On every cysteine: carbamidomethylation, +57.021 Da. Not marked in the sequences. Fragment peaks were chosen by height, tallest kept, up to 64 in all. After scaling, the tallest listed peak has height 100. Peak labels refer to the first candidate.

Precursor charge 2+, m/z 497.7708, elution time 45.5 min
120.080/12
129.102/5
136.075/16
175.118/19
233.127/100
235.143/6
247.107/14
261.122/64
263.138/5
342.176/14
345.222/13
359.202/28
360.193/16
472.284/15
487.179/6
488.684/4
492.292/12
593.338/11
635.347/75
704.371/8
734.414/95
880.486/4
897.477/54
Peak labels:
m/z 233.127: a2
m/z 734.414: y6
m/z 635.347: y5
m/z 261.122: b2
m/z 897.477: y7
m/z 359.202: y3
m/z 175.118: y1
m/z 136.075: Imm-Y
m/z 360.193: b3
m/z 472.284: y4
m/z 342.176: b3-H2O
m/z 235.143: int YV-CO
m/z 263.138: int YV
Top hit: PYVYIPSR
Confidence: 99%
Formula: C48H71N11O12; Mass error: -1.3 ppm; Intensity explained: 85%; Bond coverage: 6 of 7; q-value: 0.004; Protein match: Putative H/ACA ribonucleoprotein complex subunit 2-like protein (Y48A6B.3, Q9XXD4); Precursor neutral mass: 993.527 Da

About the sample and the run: This one is from Caenorhabditis elegans. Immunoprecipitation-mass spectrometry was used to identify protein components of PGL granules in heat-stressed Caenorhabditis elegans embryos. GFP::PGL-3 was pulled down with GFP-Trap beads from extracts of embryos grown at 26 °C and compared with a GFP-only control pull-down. Recorded for this sample: material: embryos; treatment: heat stress (26 °C); extract: GFP-Trap immunoprecipitation. The protease used was trypsin. Mass spectrometer Orbitrap Exploris 480, fragmentation HCD.